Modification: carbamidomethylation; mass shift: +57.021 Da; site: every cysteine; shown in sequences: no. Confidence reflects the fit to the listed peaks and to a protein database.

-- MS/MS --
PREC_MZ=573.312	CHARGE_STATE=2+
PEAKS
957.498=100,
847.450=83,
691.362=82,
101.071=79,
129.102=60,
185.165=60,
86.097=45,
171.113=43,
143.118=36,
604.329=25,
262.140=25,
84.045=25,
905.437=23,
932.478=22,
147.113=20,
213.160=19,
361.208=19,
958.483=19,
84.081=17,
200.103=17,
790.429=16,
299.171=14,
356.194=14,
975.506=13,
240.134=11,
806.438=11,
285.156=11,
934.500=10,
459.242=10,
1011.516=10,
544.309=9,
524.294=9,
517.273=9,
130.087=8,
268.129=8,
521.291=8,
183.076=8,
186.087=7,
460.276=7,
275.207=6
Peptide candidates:
  VAQGVSGSVVDK, 99%
Modifications: none
Matched intensity: 73%
Backbone bonds with an ion: 9 of 11
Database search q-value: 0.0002
From protein: Inosine-5'-monophosphate dehydrogenase (NEMVEDRAFT_v1g177384, A7RG06)
Protein's organism: Nematostella vectensis
Observed mass: 1144.609 Da
Order not shown by the fragments: V1-A2, G7-S8
Peak annotations: 84.045 (immonium Q-NH3); 84.081 (immonium K-NH3); 101.071 (immonium Q); 129.102 (y1-H2O); 130.087 (y1-NH3); 143.118 (a2); 147.113 (y1); 171.113 (b2); 186.087 (int QG); 200.103 (int AQ); 262.140 (y2); 285.156 (int QGV); 299.171 (b3); 356.194 (b4); 361.208 (y3); 460.276 (y4); 604.329 (y6); 691.362 (y7); 790.429 (y8); 847.450 (y9); 957.498 (y10-H2O); 958.483 (y10-NH3); 975.506 (y10)

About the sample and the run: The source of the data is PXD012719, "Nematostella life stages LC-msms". The sample is from Nematostella vectensis. The enzyme used for digestion was trypsin. Instrument: Q Exactive. Charge deconvolution was applied to those fragments whose charge was readable.